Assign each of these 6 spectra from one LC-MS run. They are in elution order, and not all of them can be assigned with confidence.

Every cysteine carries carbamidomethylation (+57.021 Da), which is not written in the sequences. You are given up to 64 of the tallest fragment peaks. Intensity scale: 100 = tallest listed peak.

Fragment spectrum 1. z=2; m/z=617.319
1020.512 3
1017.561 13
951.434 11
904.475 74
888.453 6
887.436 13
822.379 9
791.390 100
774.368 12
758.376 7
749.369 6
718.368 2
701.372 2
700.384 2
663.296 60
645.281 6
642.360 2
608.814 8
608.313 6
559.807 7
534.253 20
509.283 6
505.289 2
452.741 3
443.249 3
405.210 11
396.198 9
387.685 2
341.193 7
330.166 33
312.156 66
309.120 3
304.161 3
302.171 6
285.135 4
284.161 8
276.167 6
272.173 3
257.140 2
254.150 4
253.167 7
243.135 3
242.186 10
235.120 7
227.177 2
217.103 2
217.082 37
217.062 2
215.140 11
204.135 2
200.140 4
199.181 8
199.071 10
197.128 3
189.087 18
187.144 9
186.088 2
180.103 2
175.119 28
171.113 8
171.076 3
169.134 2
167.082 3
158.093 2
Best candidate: no reliable match

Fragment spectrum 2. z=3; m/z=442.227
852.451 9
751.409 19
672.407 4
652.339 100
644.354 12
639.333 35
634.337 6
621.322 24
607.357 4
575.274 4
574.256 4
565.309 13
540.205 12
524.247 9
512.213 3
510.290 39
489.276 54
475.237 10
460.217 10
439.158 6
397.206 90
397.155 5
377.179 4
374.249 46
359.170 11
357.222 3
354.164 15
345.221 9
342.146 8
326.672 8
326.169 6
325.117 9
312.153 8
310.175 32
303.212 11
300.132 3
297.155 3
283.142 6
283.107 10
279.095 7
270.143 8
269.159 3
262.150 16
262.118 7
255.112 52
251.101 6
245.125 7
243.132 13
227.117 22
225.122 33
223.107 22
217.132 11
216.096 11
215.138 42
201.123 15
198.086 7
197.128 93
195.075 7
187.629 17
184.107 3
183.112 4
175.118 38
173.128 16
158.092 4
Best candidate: no reliable match

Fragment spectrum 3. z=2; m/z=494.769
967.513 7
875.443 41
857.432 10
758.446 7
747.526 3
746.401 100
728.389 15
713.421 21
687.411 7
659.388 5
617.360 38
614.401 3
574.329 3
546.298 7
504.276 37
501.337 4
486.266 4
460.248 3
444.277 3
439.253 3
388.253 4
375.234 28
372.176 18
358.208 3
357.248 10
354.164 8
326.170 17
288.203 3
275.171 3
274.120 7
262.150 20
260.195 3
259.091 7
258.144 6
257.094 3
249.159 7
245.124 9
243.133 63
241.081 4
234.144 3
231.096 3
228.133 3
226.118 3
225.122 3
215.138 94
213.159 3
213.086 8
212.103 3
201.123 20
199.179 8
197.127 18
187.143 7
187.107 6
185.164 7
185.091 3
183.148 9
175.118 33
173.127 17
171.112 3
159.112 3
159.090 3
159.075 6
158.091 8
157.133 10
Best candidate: not identified

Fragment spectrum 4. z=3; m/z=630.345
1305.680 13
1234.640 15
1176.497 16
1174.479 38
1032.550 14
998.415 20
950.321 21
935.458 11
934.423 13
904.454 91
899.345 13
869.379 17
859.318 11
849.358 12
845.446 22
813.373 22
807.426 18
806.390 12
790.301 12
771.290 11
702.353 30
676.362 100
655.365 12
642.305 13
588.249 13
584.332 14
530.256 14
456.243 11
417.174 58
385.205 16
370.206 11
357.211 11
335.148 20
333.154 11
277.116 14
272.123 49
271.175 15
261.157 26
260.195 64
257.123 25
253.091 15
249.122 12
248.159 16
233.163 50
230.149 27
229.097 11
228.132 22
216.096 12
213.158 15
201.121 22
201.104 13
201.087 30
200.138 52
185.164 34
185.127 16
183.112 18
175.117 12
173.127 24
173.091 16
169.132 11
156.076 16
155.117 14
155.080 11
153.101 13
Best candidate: unknown

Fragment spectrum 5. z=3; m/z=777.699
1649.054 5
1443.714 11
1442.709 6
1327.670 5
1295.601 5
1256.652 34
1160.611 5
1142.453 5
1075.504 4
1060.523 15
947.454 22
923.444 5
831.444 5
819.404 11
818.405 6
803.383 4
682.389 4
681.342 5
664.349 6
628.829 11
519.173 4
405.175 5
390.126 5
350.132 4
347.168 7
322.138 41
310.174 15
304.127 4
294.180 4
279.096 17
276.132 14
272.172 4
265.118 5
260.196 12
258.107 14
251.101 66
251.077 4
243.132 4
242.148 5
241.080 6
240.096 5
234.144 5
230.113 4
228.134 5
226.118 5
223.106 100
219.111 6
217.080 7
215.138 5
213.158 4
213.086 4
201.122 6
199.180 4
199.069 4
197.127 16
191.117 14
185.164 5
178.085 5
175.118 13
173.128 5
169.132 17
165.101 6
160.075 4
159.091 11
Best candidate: unidentified

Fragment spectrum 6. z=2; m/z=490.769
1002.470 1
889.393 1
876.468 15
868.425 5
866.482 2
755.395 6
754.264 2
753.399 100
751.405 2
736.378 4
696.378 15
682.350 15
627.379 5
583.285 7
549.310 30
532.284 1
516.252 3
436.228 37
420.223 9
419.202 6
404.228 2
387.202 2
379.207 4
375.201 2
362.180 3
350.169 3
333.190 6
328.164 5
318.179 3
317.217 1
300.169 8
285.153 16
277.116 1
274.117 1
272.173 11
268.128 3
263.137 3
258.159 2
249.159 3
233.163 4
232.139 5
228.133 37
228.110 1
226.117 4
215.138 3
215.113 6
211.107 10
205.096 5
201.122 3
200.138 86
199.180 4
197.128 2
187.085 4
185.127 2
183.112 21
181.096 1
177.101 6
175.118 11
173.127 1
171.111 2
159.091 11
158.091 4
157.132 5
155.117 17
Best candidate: NLGFIGFGR, probability 99%
Cleavages seen: 8 of 8; Order not fixed by the main ion series: none
Peak identities:
175.118 y1
232.139 y2
379.207 y3
436.228 y4
549.310 y5
696.378 y6
753.399 y7
866.482 y8
228.133 b2
285.153 b3
158.091 y1-NH3
215.113 y2-NH3
362.180 y3-NH3
419.202 y4-NH3
532.284 y5-NH3
736.378 y7-NH3
211.107 b2-NH3
268.128 b3-NH3
200.138 a2
171.111 internal-LG
177.101 internal-GF-CO
205.096 internal-GF
318.179 internal-LGF
375.201 internal-GFIG

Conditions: Protein digestion was performed with trypsin. MS instrument: Q Exactive.